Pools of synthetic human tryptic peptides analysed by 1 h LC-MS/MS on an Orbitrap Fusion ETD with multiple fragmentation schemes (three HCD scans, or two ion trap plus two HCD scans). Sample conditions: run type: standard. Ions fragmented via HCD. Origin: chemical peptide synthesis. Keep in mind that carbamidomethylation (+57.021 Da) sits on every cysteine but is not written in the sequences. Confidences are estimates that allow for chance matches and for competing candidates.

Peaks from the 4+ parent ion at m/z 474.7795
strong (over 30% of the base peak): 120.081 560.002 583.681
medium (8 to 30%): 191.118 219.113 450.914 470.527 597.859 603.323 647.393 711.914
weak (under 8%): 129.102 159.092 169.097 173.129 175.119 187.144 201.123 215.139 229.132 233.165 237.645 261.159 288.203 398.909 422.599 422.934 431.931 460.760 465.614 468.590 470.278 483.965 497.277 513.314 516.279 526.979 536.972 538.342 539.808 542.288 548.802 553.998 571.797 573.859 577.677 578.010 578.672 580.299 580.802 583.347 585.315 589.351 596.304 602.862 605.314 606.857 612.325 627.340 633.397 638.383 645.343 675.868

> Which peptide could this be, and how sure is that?
FAVERKPRPLVEWLR
Chance of being right: 0.99

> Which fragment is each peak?
175.119 is y1, 288.203 is y2, 237.645 is y3(2+), 583.347 is y9(2+), 483.965 is y11(3+), 526.979 is y12(3+), 560.002 is y13(3+), 583.681 is y14(3+), 219.113 is b2, 603.323 is b5, 597.859 is b10(2+), 398.909 is b10(3+), 647.393 is b11(2+), 431.931 is b11(3+), 711.914 is b12(2+), 536.972 is b13(3+), 229.132 is y3-17(2+), 585.315 is b5-18, 589.351 is b10-17(2+), 638.383 is b11-18(2+), 191.118 is a2, 470.278 is parent-18(4+), 470.527 is parent-17(4+), 513.314 is internal VERK, 120.081 is imm(F), 159.092 is imm(W)

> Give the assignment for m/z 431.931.
m/z 431.931 is due to b11(3+), that is, the first 11 residues (FAVERKPRPLV), charge 3+.

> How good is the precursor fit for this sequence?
-0.3 ppm, based on a calculated m/z of 474.7796.

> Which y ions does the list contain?
y1, y2, y3, y9, y11, y12, y13 and y14.

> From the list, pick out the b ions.
b2, b5, b10, b11, b12 and b13.